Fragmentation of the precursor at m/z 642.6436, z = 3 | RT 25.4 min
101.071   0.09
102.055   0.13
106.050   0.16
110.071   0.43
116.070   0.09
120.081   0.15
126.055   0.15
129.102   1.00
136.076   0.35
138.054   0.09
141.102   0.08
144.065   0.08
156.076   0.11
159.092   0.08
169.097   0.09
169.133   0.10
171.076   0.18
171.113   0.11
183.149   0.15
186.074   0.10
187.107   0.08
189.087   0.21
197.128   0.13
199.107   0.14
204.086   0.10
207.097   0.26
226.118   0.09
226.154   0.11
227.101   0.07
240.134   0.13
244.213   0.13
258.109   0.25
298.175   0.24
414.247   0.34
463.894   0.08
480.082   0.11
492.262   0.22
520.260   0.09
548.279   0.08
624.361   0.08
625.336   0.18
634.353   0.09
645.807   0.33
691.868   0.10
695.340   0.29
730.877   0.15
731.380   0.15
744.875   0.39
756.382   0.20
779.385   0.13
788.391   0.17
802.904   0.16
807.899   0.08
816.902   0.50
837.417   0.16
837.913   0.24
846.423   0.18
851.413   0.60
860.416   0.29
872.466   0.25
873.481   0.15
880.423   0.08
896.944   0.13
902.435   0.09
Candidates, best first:
1. REKEAEEFRDVVSGSTS (confidence 99%)
Mods: none
Precursor mass error: -1.9 ppm
Share of listed intensity explained: 35%
Bonds covered: 8 of 16
Protein: NADH dehydrogenase [ubiquinone] 1 beta subcomplex subunit 5, mitochondrial (LOC103508853, A0A3Q0IS94)
Location: 176-192
Neutral mass: 1924.909 Da
Annotated peaks: 102.055 -> imm E, 106.050 -> y1, 120.081 -> imm F, 189.087 -> y2-H2O, 207.097 -> y2, 414.247 -> b3, 645.807 -> b10 2+, 695.340 -> b11 2+, 744.875 -> b12 2+, 779.385 -> b13-H2O 2+, 788.391 -> b13 2+, 807.899 -> b14-H2O 2+, 816.902 -> b14 2+, 851.413 -> b15-H2O 2+, 860.416 -> b15 2+, 902.435 -> b16-NH3 2+

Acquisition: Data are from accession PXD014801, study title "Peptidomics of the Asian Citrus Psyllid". Sampled organism(s): Diaphorina citri. Sample preparation did not include digestion with a protease. MS instrument: Orbitrap Fusion Lumos.